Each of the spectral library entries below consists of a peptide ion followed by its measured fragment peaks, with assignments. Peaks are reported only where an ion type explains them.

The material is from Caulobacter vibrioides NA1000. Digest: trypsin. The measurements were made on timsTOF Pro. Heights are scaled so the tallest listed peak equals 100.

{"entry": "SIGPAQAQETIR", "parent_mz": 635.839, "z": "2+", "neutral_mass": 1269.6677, "mass_to_charge": [389.255,426.228,498.273,507.267,518.289,527.279,646.349,717.390,845.441,916.485,1013.534,1070.562], "height": [4,9,5,16,5,6,24,70,25,17,10,100], "annotation": ["y3","b5","y9-H2O 2+","y9 2+","y4","y10-NH3 2+","y5","y6","y7","y8","y9","y10"]}
Assignment confidence: high

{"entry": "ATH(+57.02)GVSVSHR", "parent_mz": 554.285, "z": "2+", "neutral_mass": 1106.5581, "mass_to_charge": [367.172,424.192,438.210,468.245,498.284,518.768,585.308,610.294,684.378,724.374,741.401,935.485,1107.564], "height": [3,3,1,22,2,3,9,2,3,1,16,27,100], "annotation": ["b3","b4","internal H(+57.02)GVS","y8 2+","y4","y9 2+","y5","b6","y6","y7-NH3","y7","y8","prec"]}
Assignment confidence: fairly high

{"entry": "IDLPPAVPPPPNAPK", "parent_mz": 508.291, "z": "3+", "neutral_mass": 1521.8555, "mass_to_charge": [244.162,283.142,312.179,360.706,365.219,380.193,439.253,450.248,526.296,536.308,607.345,623.352,720.408,817.457], "height": [6,35,10,23,27,24,6,5,19,8,16,100,42,57], "annotation": ["y2","internal PNA","y6 2+","y7 2+","internal PPAV","internal PPNA","b4","y9-NH3 2+","y5","b5","b6","y6","y7","y8"]}
Assignment confidence: high

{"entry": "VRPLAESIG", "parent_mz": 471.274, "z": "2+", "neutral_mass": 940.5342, "mass_to_charge": [239.151,256.172,368.212,438.321,466.312,498.253,509.357,537.351,638.398,666.393,725.433,735.411,753.424], "height": [7,5,5,3,12,2,7,20,10,51,25,59,100], "annotation": ["b2-NH3","b2","b7-H2O 2+","a4","b4","internal PLAES","a5","b5","a6","b6","a7","b7-H2O","b7"]}
Assignment confidence: high

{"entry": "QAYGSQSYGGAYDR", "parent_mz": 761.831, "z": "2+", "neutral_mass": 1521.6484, "mass_to_charge": [273.119,290.147,346.138,403.161,436.185,453.210,489.212,490.192,507.215,524.245,618.248,638.290,705.287,801.353,888.382,998.426,1016.444,1103.468,1142.479,1160.490,1305.545,1306.528,1323.552], "height": [6,6,14,18,9,19,5,20,10,11,13,100,25,46,71,9,21,20,11,10,12,5,34], "annotation": ["y2-NH3","y2","b3-NH3","b4-NH3","y3-NH3","y3","b5-H2O","b5-NH3","b5","y4","b6-NH3","y6","b7-NH3","y7","y8","y9-H2O","y9","y10","y11-H2O","y11","y12-H2O","y12-NH3","y12"]}
Assignment confidence: high